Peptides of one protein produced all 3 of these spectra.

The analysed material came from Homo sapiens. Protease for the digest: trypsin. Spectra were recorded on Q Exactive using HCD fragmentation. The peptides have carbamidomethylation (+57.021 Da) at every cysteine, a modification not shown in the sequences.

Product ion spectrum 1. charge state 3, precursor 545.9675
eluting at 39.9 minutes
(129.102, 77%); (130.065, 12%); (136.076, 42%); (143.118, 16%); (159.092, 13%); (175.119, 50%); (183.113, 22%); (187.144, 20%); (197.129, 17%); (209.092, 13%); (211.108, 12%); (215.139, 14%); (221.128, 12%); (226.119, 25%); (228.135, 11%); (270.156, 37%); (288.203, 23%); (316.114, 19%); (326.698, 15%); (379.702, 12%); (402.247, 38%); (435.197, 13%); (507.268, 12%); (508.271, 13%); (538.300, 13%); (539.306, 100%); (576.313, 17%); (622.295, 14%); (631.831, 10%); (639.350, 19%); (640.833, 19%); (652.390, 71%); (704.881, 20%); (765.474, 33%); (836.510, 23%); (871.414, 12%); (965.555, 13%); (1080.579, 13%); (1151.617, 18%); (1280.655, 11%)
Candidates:
1. LNKEADEALLHNLR, firm, 99%
Peak assignments: {"y1": 175.119, "b2-NH3": 211.108, "b2": 228.135, "y4²⁺": 270.156, "y2": 288.203, "int EAD": 316.114, "y5²⁺": 326.698, "y3": 402.247, "y13³⁺": 508.271, "b5-H2O": 538.300, "y4": 539.306, "y10²⁺": 576.313, "y11-H2O²⁺": 631.831, "y11²⁺": 640.833, "y5": 652.390, "y12²⁺": 704.881, "y6": 765.474, "y7": 836.510, "b8": 871.414, "y8": 965.555, "y9": 1080.579, "y10": 1151.617, "y11": 1280.655}

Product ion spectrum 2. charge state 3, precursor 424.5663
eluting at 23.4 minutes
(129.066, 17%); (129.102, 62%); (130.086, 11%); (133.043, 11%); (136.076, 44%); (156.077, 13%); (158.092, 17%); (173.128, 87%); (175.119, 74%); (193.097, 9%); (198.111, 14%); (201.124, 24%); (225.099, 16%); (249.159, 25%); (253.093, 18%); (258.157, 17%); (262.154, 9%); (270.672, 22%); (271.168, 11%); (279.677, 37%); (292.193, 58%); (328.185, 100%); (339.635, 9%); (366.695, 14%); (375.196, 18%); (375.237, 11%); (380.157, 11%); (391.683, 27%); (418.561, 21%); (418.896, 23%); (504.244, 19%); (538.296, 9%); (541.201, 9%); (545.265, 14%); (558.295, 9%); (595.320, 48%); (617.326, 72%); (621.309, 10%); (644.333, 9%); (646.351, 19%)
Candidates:
1. QRVRDLEAER, firm, 99%
Peak assignments: {"y1-NH3": 158.092, "y1": 175.119, "b4²⁺": 270.672, "b5²⁺": 328.185, "y3": 375.196, "precursor-H2O³⁺": 418.561, "precursor-H2O³⁺+i": 418.896, "y4": 504.244, "y5": 617.326}

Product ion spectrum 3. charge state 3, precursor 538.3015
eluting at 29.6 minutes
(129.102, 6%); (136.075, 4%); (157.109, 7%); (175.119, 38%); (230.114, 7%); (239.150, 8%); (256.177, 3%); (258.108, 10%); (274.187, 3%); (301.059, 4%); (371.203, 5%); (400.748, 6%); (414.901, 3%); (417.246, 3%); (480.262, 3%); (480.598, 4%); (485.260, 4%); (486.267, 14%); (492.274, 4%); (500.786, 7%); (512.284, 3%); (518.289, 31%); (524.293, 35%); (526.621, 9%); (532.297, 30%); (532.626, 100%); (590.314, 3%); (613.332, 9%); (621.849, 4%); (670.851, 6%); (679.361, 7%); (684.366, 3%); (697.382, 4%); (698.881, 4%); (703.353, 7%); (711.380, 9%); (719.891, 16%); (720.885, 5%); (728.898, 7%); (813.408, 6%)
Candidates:
1. VRDLEAERARLER, firm, 99%
Peak assignments: {"y1-H2O": 157.109, "y1": 175.119, "b2-NH3": 239.150, "b2": 256.177, "b3": 371.203, "y6²⁺": 400.748, "y10³⁺": 414.901, "y3": 417.246, "b8²⁺": 485.260, "y8-NH3²⁺": 492.274, "y8²⁺": 500.786, "precursor-H2O³⁺": 532.297, "precursor-NH3³⁺": 532.626, "b10-NH3²⁺": 590.314, "b5": 613.332, "y10²⁺": 621.849, "y11-NH3²⁺": 670.851, "y11²⁺": 679.361, "b6": 684.366, "b12-NH3²⁺": 711.380, "b12²⁺": 719.891, "b7": 813.408}

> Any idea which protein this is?
Filensin (BFSP1, Q12934).

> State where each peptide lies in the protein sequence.
QRVRDLEAER (97-106), VRDLEAERARLER (99-111), LNKEADEALLHNLR (144-157).

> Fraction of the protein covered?
29 of 665 amino acid residues (4%).